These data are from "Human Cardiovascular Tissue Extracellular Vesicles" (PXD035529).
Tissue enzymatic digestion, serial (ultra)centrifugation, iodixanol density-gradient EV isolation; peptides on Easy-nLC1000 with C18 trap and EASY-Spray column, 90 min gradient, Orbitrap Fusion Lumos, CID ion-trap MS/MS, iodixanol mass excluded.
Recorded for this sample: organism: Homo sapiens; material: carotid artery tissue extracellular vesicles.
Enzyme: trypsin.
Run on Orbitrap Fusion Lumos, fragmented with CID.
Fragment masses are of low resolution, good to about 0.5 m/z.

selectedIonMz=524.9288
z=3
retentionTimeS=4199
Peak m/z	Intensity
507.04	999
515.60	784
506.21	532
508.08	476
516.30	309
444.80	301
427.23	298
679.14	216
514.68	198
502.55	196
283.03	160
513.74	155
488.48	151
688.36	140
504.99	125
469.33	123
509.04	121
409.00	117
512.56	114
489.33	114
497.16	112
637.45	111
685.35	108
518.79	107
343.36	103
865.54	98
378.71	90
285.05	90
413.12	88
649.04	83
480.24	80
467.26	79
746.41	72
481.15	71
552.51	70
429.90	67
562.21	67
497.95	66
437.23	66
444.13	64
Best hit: VVIGM(diox)DVAASEFFR, unlikely, 35%
Measured neutral mass: 1571.765 Da
Assigned peaks: {"y5++": 343.36, "y6++": 378.71, "b9++": 444.80, "y3": 469.33, "b10++": 488.48, "y5": 685.35, "b7": 746.41}